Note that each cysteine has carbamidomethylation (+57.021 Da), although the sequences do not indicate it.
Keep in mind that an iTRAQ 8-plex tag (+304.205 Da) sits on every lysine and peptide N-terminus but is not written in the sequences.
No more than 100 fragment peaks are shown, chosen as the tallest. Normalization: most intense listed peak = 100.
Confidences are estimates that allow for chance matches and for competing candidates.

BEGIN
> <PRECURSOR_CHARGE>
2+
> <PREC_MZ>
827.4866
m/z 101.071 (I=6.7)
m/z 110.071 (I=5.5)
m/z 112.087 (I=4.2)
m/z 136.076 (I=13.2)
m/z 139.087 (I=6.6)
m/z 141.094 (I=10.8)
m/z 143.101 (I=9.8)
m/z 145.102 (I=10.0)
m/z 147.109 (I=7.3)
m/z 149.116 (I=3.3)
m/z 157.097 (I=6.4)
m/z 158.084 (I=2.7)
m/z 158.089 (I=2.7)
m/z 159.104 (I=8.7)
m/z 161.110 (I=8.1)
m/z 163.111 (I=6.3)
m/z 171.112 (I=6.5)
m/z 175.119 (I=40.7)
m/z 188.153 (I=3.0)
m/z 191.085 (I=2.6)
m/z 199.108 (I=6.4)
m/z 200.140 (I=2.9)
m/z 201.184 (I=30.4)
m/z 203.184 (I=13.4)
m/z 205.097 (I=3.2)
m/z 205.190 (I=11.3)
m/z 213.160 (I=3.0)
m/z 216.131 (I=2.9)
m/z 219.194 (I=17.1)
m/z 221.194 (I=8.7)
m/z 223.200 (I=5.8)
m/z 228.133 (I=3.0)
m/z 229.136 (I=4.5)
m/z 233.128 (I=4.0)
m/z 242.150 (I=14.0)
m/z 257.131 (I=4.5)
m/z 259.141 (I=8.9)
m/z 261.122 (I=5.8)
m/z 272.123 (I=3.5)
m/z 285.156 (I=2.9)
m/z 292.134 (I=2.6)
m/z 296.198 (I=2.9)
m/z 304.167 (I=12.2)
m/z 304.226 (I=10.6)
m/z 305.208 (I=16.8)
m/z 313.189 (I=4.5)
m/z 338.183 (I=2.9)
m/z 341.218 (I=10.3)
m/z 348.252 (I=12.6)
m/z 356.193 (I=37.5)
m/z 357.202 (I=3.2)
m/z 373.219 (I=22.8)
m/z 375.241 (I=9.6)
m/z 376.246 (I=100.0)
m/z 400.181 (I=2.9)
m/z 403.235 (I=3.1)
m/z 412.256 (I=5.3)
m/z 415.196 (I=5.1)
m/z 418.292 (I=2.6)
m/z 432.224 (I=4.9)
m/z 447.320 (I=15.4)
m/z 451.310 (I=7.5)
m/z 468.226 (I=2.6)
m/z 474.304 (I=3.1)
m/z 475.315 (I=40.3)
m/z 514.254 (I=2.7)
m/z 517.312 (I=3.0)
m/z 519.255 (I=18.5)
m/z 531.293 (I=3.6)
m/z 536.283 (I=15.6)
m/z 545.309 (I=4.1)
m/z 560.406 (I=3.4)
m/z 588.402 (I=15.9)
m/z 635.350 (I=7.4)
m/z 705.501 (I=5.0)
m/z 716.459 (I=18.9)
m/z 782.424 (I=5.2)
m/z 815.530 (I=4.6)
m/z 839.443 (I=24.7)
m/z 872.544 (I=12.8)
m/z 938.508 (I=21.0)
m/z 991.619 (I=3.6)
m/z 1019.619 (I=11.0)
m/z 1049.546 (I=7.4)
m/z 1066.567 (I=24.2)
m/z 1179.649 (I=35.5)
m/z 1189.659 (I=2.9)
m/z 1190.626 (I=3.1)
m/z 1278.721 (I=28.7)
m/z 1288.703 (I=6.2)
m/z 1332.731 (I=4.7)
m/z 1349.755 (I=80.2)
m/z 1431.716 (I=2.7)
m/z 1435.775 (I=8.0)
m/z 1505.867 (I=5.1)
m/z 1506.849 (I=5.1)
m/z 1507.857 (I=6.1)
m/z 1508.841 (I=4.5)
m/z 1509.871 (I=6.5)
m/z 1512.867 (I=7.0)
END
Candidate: AVLQVGFVYPTR
Match probability: 0.99
Calculated monoisotopic mass: 1652.9557 Da | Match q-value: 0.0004 | From protein: NADH:ubiquinone oxidoreductase intermediate-associated protein 30 domain-containing protein (PHATRDRAFT_44936, B7FW60) | Protein positions: 362-373 | Residues the ladder does not order: P10-T11
What each peak is: Q immonium (101.071) | R-NH3 immonium (112.087) | Y immonium (136.076) | internal VG (157.097) | internal PT-CO (171.112) | y1 (175.119) | internal PT (199.108) | internal QV-CO (200.140) | internal GF (205.097) | internal VL (213.160) | internal QV (228.133) | internal YP-CO (233.128) | internal LQ (242.150) | y2-NH3 (259.141) | internal YP (261.122) | internal QVG (285.156) | internal VGF (304.167) | internal VLQ (341.218) | a1 (348.252) | y3-NH3 (356.193) | y3 (373.219) | b1 (376.246) | internal VGFV (403.235) | internal QVGF (432.224) | a2 (447.320) | b2 (475.315) | y4-NH3 (519.255) | y4 (536.283) | a3 (560.406) | b3 (588.402) | y5 (635.350) | b4 (716.459) | y6 (782.424) | b5 (815.530) | y7 (839.443) | b6 (872.544) | y8 (938.508) | a7 (991.619) | b7 (1019.619) | y9-NH3 (1049.546) | y9 (1066.567) | y10 (1179.649) | y11 (1278.721)

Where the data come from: The sample was taken from Phaeodactylum tricornutum. Trypsin digestion, iTRAQ 8-plex labelling, fractionation, IMAC phosphopeptide enrichment for phospho runs, LC-MS/MS on LTQ Orbitrap Velos or Velos Pro. Experimental condition: material: cells. enzyme=trypsin. Spectra from LTQ Orbitrap Velos.